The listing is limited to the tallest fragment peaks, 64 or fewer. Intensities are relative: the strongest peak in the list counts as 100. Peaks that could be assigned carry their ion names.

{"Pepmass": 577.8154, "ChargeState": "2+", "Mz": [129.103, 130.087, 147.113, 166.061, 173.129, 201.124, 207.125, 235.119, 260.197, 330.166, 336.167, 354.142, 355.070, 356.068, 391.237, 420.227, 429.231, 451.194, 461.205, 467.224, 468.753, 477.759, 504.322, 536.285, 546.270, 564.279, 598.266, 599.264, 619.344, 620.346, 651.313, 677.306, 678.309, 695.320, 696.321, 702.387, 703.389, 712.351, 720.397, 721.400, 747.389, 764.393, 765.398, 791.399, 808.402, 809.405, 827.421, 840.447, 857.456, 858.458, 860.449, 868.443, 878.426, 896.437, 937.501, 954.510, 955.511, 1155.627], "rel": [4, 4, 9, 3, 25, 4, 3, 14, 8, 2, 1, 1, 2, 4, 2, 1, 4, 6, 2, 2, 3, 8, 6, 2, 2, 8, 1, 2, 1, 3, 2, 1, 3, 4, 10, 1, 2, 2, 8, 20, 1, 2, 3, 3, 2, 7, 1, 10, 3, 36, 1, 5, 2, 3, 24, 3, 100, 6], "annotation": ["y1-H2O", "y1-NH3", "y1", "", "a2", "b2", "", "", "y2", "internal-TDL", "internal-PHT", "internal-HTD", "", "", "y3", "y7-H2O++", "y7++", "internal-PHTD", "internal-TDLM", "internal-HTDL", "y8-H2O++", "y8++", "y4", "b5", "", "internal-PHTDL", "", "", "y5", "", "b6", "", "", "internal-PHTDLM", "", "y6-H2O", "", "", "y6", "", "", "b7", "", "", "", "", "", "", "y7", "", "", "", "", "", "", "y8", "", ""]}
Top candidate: SLPHTDLMLK
Estimated confidence: very high
Modified residues: none
Formula: C51H87N13O15S
Mass error: -0.2 ppm
Backbone bonds with an ion: 8 of 9
Organism: Trichoplusia ni
Residues the ladder does not order: S1-L2

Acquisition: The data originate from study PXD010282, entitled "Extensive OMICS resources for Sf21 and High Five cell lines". The study's record names Spodoptera frugiperda and Trichoplusia ni. Recorded for this sample: strain: High Five; material: cells; extract: tryptic peptides, high pH reversed-phase prefractionated; method: MaxQuant Andromeda peak list, HCD FTMS. Digest: trypsin. The peak lists were processed by MaxQuant, which moves fragments of known charge to their 1+ m/z.